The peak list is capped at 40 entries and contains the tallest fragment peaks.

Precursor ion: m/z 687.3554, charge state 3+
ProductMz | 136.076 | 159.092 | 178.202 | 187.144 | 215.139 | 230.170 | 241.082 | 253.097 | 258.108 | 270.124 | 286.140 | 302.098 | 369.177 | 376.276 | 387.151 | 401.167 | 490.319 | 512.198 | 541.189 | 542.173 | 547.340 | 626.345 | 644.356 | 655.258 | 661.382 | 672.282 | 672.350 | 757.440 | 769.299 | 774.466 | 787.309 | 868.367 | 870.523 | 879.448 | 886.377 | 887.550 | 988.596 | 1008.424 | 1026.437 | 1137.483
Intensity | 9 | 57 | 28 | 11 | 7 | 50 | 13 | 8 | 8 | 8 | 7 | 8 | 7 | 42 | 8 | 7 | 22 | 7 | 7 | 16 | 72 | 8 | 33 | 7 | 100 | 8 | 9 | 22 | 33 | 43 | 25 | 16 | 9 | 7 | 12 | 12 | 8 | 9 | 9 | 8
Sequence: QEEDGIDVWTLLNGNK[TMT6plex] - 99%
Error: +0.9 ppm; Protein match: Selenoprotein P (Selenop, P70274); Position in protein: 116-131; Taxon: Mus musculus; Measured neutral mass: 2059.044 Da
Peaks accounted for:
y1	376.276
y2	490.319
y3	547.340
y4	661.382
y5	774.466
y6	887.550
y7	988.596
b2	258.108
b3	387.151
b6	672.282
b7	787.309
b8	886.377
y4-NH3	644.356
y5-NH3	757.440
y6-NH3	870.523
b2-NH3	241.082
b5-H2O	541.189
b5-NH3	542.173
b6-NH3	655.258
b7-H2O	769.299
b8-H2O	868.367
TL-CO internal	187.144
TL internal	215.139
DGI internal	286.140
EDG internal	302.098
DGID internal	401.167
imm W	159.092
cleaved tag	230.170

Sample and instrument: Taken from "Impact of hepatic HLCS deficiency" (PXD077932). Organism: Mus musculus. The sample: run type: fraction series; material: liver; genotype: Hlcs floxed; time: 24 h fasted; tmt mix: eGFP-injected control and iCre-injected Hlcs liver knockout; fraction: 1. Digestion enzyme: trypsin. The mass spectrometer used was Orbitrap Fusion Lumos, with HCD as the fragmentation method.